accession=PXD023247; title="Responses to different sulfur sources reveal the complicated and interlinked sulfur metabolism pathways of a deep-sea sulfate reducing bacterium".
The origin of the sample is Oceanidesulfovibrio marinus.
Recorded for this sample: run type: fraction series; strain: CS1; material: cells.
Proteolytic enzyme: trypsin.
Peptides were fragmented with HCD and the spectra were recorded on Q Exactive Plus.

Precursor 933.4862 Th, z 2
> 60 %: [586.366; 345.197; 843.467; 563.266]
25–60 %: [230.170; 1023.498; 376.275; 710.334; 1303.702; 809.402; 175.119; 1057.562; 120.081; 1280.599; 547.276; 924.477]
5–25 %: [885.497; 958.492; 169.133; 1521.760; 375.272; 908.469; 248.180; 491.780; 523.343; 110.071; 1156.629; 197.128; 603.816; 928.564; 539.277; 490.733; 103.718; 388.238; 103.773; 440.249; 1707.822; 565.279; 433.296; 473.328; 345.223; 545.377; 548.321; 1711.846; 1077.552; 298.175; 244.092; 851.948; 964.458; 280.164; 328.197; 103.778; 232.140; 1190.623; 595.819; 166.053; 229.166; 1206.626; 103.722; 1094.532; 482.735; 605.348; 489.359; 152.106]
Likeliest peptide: (tmt)-DW(diox)FVVDAADQILGR (90%)
Molecular formula: C81[13C]4H129N20[15N]O26; Explained intensity: 56%; Bonds covered: 11 of 13; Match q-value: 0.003; Protein match: Large ribosomal subunit protein uL13 (rplM, A0A6P1ZMX9); Residues: 14-27; Residues whose order the peaks leave open: A8-D9, Q10-I11
Fragment ions:
586.366	y5
345.197	b1
843.467	y8
563.266	b2
230.170	tag ion
1023.498	b6
710.334	b3
1303.702	y12
809.402	b4
175.119	y1
1057.562	y10
120.081	immonium F
1280.599	b9
924.477	p-H2O++
958.492	y9
908.469	b5
1156.629	y11
345.223	y3
244.092	internal-DQ
328.197	y3-NH3
232.140	y2
1094.532	b7